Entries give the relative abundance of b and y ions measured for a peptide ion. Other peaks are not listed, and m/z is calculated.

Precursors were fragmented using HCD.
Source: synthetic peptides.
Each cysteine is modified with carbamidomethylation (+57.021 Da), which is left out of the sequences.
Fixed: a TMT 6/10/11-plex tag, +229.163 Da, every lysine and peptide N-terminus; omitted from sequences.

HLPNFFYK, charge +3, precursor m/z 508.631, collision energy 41
240.660:30 b2++,
289.187:70 b3++,
346.208:250 b4++,
367.229:930 b1+,
376.276:530 y1+,
419.742:40 b5++,
480.313:1000 b2+,
539.339:770 y2+,
686.407:240 y3+,
691.409:240 b4+,
833.476:50 y4+,
838.477:20 b5+,
947.519:20 y5+

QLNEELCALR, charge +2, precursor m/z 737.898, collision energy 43
175.119:1000 y1+,
288.203:110 y2+,
358.229:900 b1+,
359.240:240 y3+,
471.313:280 b2+,
519.271:70 y4+,
585.356:290 b3+,
632.355:200 y5+,
714.398:300 b4+,
761.397:110 y6+,
843.441:370 b5+,
890.440:30 y7+,
956.525:90 b6+,
1004.483:50 y8+,
1116.556:20 b7+,
1117.567:80 y9+,
1187.593:10 b8+

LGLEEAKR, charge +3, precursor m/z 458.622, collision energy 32
175.119:790 y1+,
266.692:30 y2++,
302.211:860 y3++,
343.254:140 b1+,
366.732:1000 y4++,
400.276:280 b2+,
431.253:50 y5++,
487.795:30 y6++,
513.360:520 b3+,
516.306:430 y7++,
600.374:770 b7++,
642.402:750 b4+,
771.445:430 b5+,
842.482:30 b6+,
861.499:40 y5+,
1031.605:50 y7+

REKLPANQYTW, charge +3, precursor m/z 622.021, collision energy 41
205.097:230 y1+,
306.145:140 y2+,
386.271:50 b1+,
436.790:50 b3++,
493.332:120 b4++,
515.314:40 b2+,
541.858:80 b5++,
577.377:230 b6++,
634.398:1000 b7++,
698.427:480 b8++,
779.959:40 b9++,
985.656:30 b4+,
1267.789:120 b7+

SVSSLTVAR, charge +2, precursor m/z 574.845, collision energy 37
175.119:840 y1+,
246.156:80 y2+,
317.202:280 b1+,
345.224:60 y3+,
416.271:200 b2+,
446.272:70 y4+,
503.303:180 b3+,
559.356:70 y5+,
590.335:630 b4+,
646.388:120 y6+,
703.419:650 b5+,
733.420:390 y7+,
804.466:1000 b6+,
832.489:340 y8+,
903.535:240 b7+,
974.572:280 b8+

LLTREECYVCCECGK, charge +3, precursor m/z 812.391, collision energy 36
297.168:50 y3++,
343.254:510 b1+,
357.247:90 b4++,
376.276:390 y1+,
421.768:80 b5++,
433.297:690 y2+,
441.704:60 y5++,
456.338:160 b2+,
486.290:260 b6++,
521.719:90 y6++,
557.386:90 b3+,
566.305:290 b7++,
593.328:950 y3+,
647.837:610 b8++,
697.371:400 b9++,
722.370:560 y4+,
777.386:370 b10++,
842.530:30 b5+,
857.402:170 b11++,
882.401:690 y5+,
921.923:240 b12++,
939.894:60 y12++,
971.572:100 b6+,
990.418:130 y13++,
1001.938:90 b13++,
1042.432:1000 y6+,
1046.960:350 y14++,
1141.500:950 y7+,
1294.666:240 b8+,
1304.563:120 y8+,
1393.735:220 b9+,
1464.594:100 y9+,
1553.765:50 b10+,
1842.839:40 b12+

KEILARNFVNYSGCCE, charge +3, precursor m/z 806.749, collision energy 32
148.060:110 y1+,
294.218:40 b1++,
308.091:1000 y2+,
358.739:160 b2++,
415.281:90 b3++,
468.122:160 y3+,
471.823:80 b4++,
507.342:30 b5++,
525.143:40 y4+,
585.392:60 b6++,
587.428:50 b1+,
612.175:60 y5+,
642.414:90 b7++,
715.948:190 b8++,
716.471:160 b2+,
765.482:220 b9++,
775.239:30 y6+,
822.503:540 b10++,
829.555:20 b3+,
889.281:10 y7+,
904.035:230 b11++,
942.639:20 b4+,
947.551:240 b12++,
976.062:310 b13++,
1013.676:10 b5+,
1056.077:130 b14++

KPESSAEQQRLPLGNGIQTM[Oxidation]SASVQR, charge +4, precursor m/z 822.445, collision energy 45
175.119:950 y1+,
294.218:400 b1++,
303.178:200 y2+,
402.246:190 y3+,
407.265:350 b3++,
450.781:140 b4++,
489.278:370 y4+,
494.297:290 b5++,
529.816:390 b6++,
533.967:260 b10+++,
560.315:510 y5+,
571.661:70 b11+++,
587.428:1000 b1+,
594.337:540 b7++,
604.012:100 b12+++,
615.332:30 y17+++,
641.707:140 b13+++,
647.347:740 y6+,
658.367:440 b8++,
660.714:120 b14+++,
698.728:440 b15+++,
717.736:580 b16+++,
722.396:280 b9++,
755.430:110 b17+++,
794.383:40 y7+,
798.116:50 b18+++,
800.446:230 b10++,
813.523:90 b3+,
856.988:100 b11++,
895.430:50 y8+,
900.555:40 b4+,
905.515:50 b12++,
962.057:80 b13++,
987.588:40 b5+,
990.568:130 b14++,
1047.589:230 b15++,
1058.625:90 b6+,
1076.100:580 b16++,
1132.642:100 b17++,
1187.667:170 b7+,
1315.726:60 b8+,
1443.784:60 b9+

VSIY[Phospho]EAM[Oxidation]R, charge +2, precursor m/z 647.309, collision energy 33
175.119:1000 y1+,
322.154:150 y2+,
329.239:980 b1+,
393.191:270 y3+,
416.271:280 b2+,
529.355:280 b3+,
765.264:90 y5+,
772.384:100 b4+,
878.348:60 y6+,
965.380:370 y7+,
972.464:610 b6+,
1119.500:260 b7+

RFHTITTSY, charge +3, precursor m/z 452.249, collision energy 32
182.081:1000 y1+,
269.113:300 y2+,
335.703:60 b3++,
386.227:290 b4++,
442.769:470 b5++,
493.293:600 b6++,
543.817:500 b7++,
587.333:200 b8++,
670.399:20 b3+,
771.446:60 b4+,
884.530:40 b5+

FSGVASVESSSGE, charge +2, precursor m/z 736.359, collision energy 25
148.060:470 y1+,
205.082:424 y2+,
292.114:606 y3+,
379.146:348 y4+,
466.178:455 y5+,
595.221:485 y6+,
620.361:288 b4+,
691.398:591 b5+,
778.430:591 b6+,
877.498:863 b7+,
1006.541:1000 b8+,
1093.573:455 b9+,
1180.605:288 b10+

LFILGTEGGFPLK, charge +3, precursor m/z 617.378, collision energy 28
293.710:680 y3++,
367.244:60 y4++,
376.276:200 y1+,
489.360:150 y2+,
586.413:1000 y3+,
603.407:140 b3+,
716.491:180 b4+,
733.481:40 y4+,
773.512:90 b5+,
790.502:50 y5+,
847.524:70 y6+,
874.560:70 b6+,
976.567:20 y7+,
1003.603:70 b7+,
1060.624:40 b8+,
1117.646:320 b9+,
1264.714:140 b10+

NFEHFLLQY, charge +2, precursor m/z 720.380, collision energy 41
182.081:30 y1+,
310.140:10 y2+,
344.213:80 b1+,
379.195:1000 b4++,
452.729:140 b5++,
491.282:150 b2+,
509.271:20 b6++,
620.324:980 b3+,
757.383:350 b4+,
904.451:50 b5+,
1017.536:10 b6+